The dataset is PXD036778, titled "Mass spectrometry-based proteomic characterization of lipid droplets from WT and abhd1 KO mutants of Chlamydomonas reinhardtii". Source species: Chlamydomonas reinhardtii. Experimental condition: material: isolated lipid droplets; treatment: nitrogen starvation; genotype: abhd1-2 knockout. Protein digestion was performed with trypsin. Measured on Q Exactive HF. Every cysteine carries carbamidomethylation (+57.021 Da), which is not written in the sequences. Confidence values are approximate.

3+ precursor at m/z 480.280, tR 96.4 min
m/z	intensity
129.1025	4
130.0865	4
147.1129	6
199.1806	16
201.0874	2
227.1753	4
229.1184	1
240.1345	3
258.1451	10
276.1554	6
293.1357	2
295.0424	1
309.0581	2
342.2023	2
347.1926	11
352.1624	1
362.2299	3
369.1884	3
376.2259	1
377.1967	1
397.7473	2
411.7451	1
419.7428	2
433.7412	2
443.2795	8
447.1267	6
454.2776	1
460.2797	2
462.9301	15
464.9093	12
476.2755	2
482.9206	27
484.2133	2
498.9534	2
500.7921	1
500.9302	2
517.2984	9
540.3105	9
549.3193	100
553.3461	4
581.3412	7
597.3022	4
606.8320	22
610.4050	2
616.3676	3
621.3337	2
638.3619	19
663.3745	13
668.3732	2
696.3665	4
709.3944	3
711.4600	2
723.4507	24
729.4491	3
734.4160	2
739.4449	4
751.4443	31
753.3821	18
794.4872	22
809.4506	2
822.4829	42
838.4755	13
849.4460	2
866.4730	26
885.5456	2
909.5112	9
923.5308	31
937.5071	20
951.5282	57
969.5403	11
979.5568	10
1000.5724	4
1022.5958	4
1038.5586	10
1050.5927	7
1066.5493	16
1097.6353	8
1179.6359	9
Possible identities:
1. LLDPDRLVGIAEK: high, 99%
PTMs: none | Molecular formula: C64H111N17O20 | Calculated monoisotopic mass: 1437.8191 Da | Share of listed intensity explained: 38% | Bonds covered: 12 of 12 | Source protein: Cytochrome c oxidase polypeptide II (cox2a, Q9AU05) | Protein positions: 268-280 | Species: Chlamydomonas reinhardtii | Measured neutral mass: 1437.818 Da | Residues the ladder does not order: none
Peaks accounted for: y10^2+ = 549.3193, y11^2+ = 606.8320, PDRLVG internal = 638.3619, a2 = 199.1806, y12^2+ = 663.3745, y3 = 347.1926, b9 = 979.5568, y2-H2O = 258.1451, y5 = 517.2984, y10-H2O^2+ = 540.3105, y8^2+ = 443.2795, y10 = 1097.6353, PDRLV internal = 581.3412, y1 = 147.1129, y2 = 276.1554, b2 = 227.1753, y1-H2O = 129.1025, y1-NH3 = 130.0865, y9 = 1000.5724, y6 = 616.3676, PDR internal = 369.1884, y7 = 729.4491, y8 = 885.5456, b3 = 342.2023, DPDR internal = 484.2133, y4 = 460.2797, y9^2+ = 500.7921